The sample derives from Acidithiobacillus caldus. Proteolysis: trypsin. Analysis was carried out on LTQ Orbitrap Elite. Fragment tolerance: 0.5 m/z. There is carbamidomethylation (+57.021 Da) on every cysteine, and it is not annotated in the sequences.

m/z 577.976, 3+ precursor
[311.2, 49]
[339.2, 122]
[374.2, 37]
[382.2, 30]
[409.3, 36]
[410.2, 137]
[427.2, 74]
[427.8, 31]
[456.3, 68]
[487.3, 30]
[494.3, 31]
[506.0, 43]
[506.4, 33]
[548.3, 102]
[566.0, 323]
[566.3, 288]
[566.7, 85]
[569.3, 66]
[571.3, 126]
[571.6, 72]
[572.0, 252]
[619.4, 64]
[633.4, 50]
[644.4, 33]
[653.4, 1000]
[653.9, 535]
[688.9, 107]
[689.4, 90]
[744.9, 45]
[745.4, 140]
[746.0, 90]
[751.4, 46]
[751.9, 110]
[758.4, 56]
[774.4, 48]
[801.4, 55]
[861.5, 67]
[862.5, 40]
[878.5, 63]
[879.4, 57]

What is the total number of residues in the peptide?
17 amino acid residues.

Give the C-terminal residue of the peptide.
The residue is arginine (R).

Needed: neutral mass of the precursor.
1730.906 Da [(m/z − 1.00728) × 3].

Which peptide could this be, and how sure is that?
QNLAPLPHSDATIAGAR (prob. 0.99)

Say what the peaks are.
b_3-NH3 339.2, y_4 374.2, b_4-H2O 409.3, b_4-NH3 410.2, b_4 427.2, y_5 487.3, b_5-H2O 506.4, y_11++ 548.3, y_6-NH3 571.3, precursor-H2O+++ 572.0, b_6-H2O 619.4, y_13++ 653.4, y_14++ 688.9, y_15++ 745.4, y_8 774.4, y_9 861.5, y_9 isotope 862.5

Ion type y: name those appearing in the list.
y4, y5, y8, y9, y11, y13, y14 and y15.